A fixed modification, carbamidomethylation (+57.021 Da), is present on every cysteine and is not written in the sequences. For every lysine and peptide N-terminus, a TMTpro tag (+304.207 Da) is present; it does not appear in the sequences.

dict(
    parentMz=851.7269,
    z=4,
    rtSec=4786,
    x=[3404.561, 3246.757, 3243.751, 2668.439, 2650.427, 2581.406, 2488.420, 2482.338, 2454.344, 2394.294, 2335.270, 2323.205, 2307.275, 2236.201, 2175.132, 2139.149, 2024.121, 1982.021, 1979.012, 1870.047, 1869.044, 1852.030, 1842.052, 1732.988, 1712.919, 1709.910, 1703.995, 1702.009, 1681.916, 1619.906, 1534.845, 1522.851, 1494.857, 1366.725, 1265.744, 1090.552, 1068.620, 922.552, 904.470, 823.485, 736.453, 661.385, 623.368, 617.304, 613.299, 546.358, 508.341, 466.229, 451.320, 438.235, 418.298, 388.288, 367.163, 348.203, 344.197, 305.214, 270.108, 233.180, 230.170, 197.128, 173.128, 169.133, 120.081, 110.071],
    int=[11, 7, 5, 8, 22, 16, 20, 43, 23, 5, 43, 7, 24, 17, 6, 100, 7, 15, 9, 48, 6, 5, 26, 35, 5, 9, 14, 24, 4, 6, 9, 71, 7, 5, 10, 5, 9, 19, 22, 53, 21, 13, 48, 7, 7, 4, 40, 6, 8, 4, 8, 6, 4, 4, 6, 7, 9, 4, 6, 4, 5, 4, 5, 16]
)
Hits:
1. LQDQDWKPLHPGDPVFVSLDGK: high
Chemical formula: C138[13C]21H246N32[15N]6O43 | Theoretical neutral mass: 3402.8758 Da | Precursor mass error: +0.8 ppm | Bonds covered: 19 of 21 | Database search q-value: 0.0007 | Source protein: Aspartoacylase (Aspa, Q9R1T5) | Measured neutral mass: 3402.878 Da | Termini: one end was not made by the enzyme | Order taken from the database: Q4-D5, P11-G12
What each peak is: imm H at 110.071, imm F at 120.081, internal PV-CO at 169.133, internal PV at 197.128, internal PGD at 270.108, whole tag at 305.214, internal PVF at 344.197, internal PLH at 348.203, internal PGDP at 367.163, b1 at 418.298, y1 at 451.320, internal PGDPV at 466.229, y2 at 508.341, b2 at 546.358, internal PGDPVF at 613.299, internal PLHPGD at 617.304, y3 at 623.368, b3 at 661.385, y4 at 736.453, y5 at 823.485, b5 at 904.470, y6 at 922.552, b6 at 1090.552, y9 at 1265.744, a7 at 1494.857, b7 at 1522.851, y12 at 1534.845, b8 at 1619.906, b9 at 1732.988, a10 at 1842.052, b10-H2O at 1852.030, b10 at 1870.047, b12 at 2024.121, b13 at 2139.149, b14 at 2236.201, a15 at 2307.275, b15 at 2335.270, a16 at 2454.344, b16 at 2482.338, b17 at 2581.406, b18-H2O at 2650.427, b18 at 2668.439

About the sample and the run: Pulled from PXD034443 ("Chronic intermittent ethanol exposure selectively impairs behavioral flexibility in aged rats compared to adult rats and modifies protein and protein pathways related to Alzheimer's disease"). The analysed material came from Rattus norvegicus. Experimental condition: material: hippocampus; time: aged (70 weeks old at start); tmt mix: ethanol gavage and water gavage rats; fraction: 6. Proteolysis was carried out with trypsin. MS instrument: Q Exactive HF.